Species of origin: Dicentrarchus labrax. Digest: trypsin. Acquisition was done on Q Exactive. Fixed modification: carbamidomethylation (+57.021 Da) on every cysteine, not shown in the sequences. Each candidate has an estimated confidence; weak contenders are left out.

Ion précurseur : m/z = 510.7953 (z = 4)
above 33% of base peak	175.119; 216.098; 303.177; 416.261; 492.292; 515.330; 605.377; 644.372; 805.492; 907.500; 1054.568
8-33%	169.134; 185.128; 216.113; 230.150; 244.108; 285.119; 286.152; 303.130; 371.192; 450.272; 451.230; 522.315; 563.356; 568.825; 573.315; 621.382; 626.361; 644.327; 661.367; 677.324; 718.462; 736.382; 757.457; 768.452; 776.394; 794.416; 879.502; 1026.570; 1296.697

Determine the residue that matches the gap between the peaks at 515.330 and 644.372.
It works out to 129.042, which fits glutamate (E) (residue mass 129.043).

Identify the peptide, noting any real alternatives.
{"TKPVQDRPTLFLEVIQR": "firm"}

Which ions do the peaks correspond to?
515.330: y_4
416.261: y_3
644.372: y_5
175.119: y_1
303.177: y_2
230.150: b_2
626.361: y_5-H2O
757.457: y_6
286.152: y_2-NH3
568.825: b_10++

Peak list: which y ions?
y1, y2, y3, y4, y5 and y6.

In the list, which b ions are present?
b2 and b10.

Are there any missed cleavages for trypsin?
No missed cleavages.